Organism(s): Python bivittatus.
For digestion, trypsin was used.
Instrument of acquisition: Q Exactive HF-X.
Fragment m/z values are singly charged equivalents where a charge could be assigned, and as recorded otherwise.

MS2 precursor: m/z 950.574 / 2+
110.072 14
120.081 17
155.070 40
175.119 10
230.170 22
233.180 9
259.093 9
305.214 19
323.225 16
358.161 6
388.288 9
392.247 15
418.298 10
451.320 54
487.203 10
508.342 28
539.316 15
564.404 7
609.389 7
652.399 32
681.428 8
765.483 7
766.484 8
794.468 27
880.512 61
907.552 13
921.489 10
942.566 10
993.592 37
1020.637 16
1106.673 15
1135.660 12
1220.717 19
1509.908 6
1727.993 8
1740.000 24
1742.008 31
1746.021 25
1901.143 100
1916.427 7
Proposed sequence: [TMTpro]-SFLLDLLNATGK[TMTpro], 0.99
Modified residues: a TMTpro tag on the N-terminus and a TMTpro tag on K12 | Chemical formula: C75[13C]14H148N16[15N]4O24 | Calculated monoisotopic mass: 1899.1326 Da | Share of listed intensity explained: 50% | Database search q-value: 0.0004 | Protein match: RNA helicase (DDX3X, A0A9F2NQL7) | Location: 496-507 | Organism: Python bivittatus | Measured neutral mass: 1899.133 Da
Matched peaks:
* 120.081 = immonium F
* 305.214 = cleaved tag
* 392.247 = b1
* 451.320 = y1
* 508.342 = y2
* 539.316 = b2
* 609.389 = y3
* 652.399 = b3
* 765.483 = b4
* 794.468 = y5
* 880.512 = b5
* 907.552 = y6
* 993.592 = b6
* 1020.637 = y7
* 1106.673 = b7
* 1135.660 = y8
* 1220.717 = b8